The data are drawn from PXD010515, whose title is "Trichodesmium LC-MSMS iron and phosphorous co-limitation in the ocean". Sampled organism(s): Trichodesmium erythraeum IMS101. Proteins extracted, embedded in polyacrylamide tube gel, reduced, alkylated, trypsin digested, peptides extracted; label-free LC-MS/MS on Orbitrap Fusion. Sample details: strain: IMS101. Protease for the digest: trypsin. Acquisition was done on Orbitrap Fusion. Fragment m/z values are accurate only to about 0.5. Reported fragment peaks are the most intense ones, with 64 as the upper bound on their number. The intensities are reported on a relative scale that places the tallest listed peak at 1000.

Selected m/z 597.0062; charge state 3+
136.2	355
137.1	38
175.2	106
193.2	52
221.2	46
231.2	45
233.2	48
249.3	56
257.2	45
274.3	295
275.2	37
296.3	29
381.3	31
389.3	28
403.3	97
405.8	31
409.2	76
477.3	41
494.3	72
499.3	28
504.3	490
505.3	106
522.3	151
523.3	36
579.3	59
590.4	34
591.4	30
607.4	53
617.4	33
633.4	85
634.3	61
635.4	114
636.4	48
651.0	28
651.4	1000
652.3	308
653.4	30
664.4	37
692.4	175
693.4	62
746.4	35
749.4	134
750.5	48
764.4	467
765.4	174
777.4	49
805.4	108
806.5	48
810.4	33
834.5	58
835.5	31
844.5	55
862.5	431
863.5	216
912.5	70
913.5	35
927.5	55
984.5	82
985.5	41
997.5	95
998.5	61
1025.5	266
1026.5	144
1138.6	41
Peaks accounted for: y1 +R at 175.2; y2 +V at 274.3; y3 +E at 403.3; y4 +T at 504.3; y5 +F at 651.4; y6 +L at 764.4; y7 +Y at 927.5; y8 +G at 984.5; b4 at 409.2; b5 +L at 522.3; b6 +L at 635.4; b7 +G at 692.4; b8 +L at 805.4; b9 +G at 862.5; b10 +Y at 1025.5; b11 +L at 1138.6; y2-NH3 at 257.2; y5-H2O at 633.4; y6-H2O at 746.4; b6-H2O at 617.4; b14-H2O^2+ at 749.4; a4 at 381.3; a5 at 494.3; a6 at 607.4; a7 at 664.4; Imm-Y at 136.2; y4 M+1 at 505.3; b5 M+1 at 523.3; b6 M+1 at 636.4; y5 M+1 at 652.3; b7 M+1 at 693.4; y6 M+1 at 765.4; b8 M+1 at 806.5; b9 M+1 at 863.5; y8 M+1 at 985.5; b10 M+1 at 1026.5
Possible sequences:
* LGTHLLGLGYLFTEVR, probability 0.99
Theoretical neutral mass: 1787.9934 Da; Bonds covered: 12 of 15; Precursor neutral mass: 1787.997 Da; Order taken from the database: L1-H4